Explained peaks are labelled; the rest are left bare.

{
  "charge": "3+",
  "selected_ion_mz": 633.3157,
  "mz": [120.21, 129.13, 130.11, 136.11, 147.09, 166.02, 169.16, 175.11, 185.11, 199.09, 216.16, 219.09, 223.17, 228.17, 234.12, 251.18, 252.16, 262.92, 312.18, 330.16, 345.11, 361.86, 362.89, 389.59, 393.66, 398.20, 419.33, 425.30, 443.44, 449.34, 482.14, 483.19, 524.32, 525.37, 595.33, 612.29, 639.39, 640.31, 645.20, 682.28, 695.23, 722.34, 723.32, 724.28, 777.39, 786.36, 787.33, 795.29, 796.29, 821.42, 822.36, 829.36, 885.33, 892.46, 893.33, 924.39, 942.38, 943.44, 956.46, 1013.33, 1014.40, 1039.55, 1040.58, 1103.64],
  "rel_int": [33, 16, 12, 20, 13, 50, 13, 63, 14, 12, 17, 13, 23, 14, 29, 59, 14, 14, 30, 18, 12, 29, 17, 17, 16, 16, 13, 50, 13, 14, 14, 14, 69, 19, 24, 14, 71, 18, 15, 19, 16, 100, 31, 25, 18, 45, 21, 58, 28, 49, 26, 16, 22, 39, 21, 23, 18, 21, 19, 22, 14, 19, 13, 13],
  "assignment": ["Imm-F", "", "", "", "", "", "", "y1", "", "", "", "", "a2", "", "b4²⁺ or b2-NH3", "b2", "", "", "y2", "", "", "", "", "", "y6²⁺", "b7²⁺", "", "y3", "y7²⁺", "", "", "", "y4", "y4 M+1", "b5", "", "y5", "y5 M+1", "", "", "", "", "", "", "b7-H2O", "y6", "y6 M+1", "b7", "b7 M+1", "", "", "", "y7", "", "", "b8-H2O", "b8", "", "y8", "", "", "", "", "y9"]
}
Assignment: IHSQEEAFAVM[Oxidation]DVLHR [near certain, 99%]
Theoretical neutral mass: 1896.9152 Da
Precursor error: +5.3 ppm
Bond coverage: 11 of 15
Protein match: Pyridoxal kinase (Pdxk, O35331)

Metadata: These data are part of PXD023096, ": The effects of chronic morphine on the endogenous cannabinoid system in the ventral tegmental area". The specimen is from Rattus norvegicus. Experimental condition: strain: Sprague Dawley; material: ventral tegmental area tissue; extract: RIPA lysate, SDS-PAGE in-gel trypsin digest. These spectra were measured on Orbitrap Fusion Lumos. Fragment m/z values are accurate only to about 0.5.